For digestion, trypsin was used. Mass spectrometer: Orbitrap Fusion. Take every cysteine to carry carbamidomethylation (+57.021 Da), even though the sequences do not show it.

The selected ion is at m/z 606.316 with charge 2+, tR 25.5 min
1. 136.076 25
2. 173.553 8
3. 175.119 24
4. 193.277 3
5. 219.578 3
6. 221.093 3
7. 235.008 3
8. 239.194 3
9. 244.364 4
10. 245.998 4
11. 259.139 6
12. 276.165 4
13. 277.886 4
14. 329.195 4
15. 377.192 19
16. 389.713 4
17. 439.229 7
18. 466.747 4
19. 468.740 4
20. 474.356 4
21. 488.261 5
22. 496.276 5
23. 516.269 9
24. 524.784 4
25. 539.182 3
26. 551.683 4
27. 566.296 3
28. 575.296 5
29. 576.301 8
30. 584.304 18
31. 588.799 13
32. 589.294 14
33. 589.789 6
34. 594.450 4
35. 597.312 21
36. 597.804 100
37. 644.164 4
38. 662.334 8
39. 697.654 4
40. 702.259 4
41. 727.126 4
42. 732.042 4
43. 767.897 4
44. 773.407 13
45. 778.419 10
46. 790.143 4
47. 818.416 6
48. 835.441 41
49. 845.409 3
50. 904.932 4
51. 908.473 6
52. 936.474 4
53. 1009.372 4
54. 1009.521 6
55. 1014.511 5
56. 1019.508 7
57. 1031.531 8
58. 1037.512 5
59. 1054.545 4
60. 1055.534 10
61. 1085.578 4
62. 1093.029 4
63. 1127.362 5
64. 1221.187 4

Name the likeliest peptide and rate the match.
YGRGPNKYTR
Estimated confidence: 0.99

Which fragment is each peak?
597.804 prec-NH3++; 835.441 y_7+; 136.076 immonium Y; 175.119 y_1+; 597.312 prec-H2O++; 377.192 b_3+; 773.407 b_7+; 778.419 y_6+; 516.269 y_9-NH3++; 1031.531 y_9-NH3+; 1019.508 b_9-H2O+; 439.229 y_3+; 259.139 y_2-NH3+; 908.473 a_8+; 1009.521 a_9+; 818.416 y_7-NH3+; 496.276 y_8++; 1037.512 b_9+; 389.713 y_6++; 276.165 y_2+; 936.474 b_8+; 468.740 b_8++; 524.784 y_9++; 221.093 b_2+

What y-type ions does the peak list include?
y1, y2, y3, y6, y7, y8 and y9.

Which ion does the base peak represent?
The peak at m/z 597.804 is assigned to prec-NH3++, which represents the whole peptide after loss of ammonia.

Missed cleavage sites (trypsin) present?
2, after R3 and K7.